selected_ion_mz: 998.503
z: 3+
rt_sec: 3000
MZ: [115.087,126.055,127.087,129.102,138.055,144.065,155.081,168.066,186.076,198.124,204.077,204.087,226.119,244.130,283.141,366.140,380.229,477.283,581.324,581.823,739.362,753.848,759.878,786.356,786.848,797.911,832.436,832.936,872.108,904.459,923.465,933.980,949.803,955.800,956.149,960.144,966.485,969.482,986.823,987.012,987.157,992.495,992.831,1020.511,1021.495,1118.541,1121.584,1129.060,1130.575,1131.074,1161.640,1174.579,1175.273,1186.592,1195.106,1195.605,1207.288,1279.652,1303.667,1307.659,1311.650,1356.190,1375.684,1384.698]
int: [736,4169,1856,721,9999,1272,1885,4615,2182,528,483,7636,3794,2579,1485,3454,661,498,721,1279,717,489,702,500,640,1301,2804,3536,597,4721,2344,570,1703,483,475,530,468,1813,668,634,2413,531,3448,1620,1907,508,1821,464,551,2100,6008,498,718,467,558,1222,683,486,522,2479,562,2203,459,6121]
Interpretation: PQGPPQQGGNRPQGPPPPGKPQGPPPQ[+0.9840]GDK (fairly high); or PQGPPQQGGNRPQGPPPPGKPQ[+0.9840]GPPPQGDK (very low)
Same sequence; the site is what is uncertain.
PTMs: deamidation on Q27
Calculated monoisotopic mass: 2992.4904 Da
Explained intensity: 37%
Cleavages seen: 9 of 29
From protein: Basic salivary proline-rich protein 1 (PRB1, P04280)
Location: 240-269
Precursor neutral mass: 2992.487 Da
Fragment annotation (first sequence):
129.102: y1-H2O
198.124: a2
226.119: b2
244.130: y2-H2O
283.141: b3
380.229: internal PPGK
477.283: internal PPPGK
739.362: y7
797.911: y16++
904.459: y27+++
923.465: y28+++
987.012: b20++
992.495: precursor-H2O+++
992.831: precursor-NH3+++
1021.495: y10
1131.074: y23++
1186.592: y24-NH3++
1195.106: y24++
1195.605: y24++ M+1
1303.667: y13
1307.659: y26++
1356.190: y27++
1375.684: y28-H2O++
1384.698: y28++

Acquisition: The specimen is from Homo sapiens. Enzyme: trypsin. Tandem mass spectra were obtained by HCD.